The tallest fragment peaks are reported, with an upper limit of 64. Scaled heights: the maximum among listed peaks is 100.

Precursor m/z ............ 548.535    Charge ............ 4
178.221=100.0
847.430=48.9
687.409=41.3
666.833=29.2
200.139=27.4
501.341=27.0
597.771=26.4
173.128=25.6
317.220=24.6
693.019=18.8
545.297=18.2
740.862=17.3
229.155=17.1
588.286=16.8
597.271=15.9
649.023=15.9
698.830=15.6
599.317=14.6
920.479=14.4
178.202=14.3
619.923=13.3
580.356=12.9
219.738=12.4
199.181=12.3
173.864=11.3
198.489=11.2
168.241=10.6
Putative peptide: QKVENLFNEK(+114.04)C(+57.02)GEALGLK
Match confidence: 90%
Chemical formula: C94H155N27O31S; Monoisotopic mass: 2190.1103 Da; Bond coverage: 7 of 17; From protein: General transcription factor II-I (GTF2I, P78347); Protein positions: 735-752; Taxon: Homo sapiens; Precursor neutral mass: 2190.111 Da; Residues whose order the peaks leave open: Q1-N5, L6-F7, N8-E9, G12-E13, A14-L15, G16-K18
Labelled peaks: 317.220 = y3; 501.341 = y5; 545.297 = y9²⁺; 599.317 = b5; 666.833 = y11²⁺; 687.409 = y7; 847.430 = y8

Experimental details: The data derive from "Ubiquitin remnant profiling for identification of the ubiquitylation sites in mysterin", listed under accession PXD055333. Sample organism: Homo sapiens. Conditions of this sample: strain: HEK293T; material: cells; genotype: mysterin wild type overexpression; extract: K-ε-GG ubiquitin remnant peptide enrichment. Cleaved with trypsin. MS instrument: Orbitrap Fusion Lumos | fragmentation: HCD.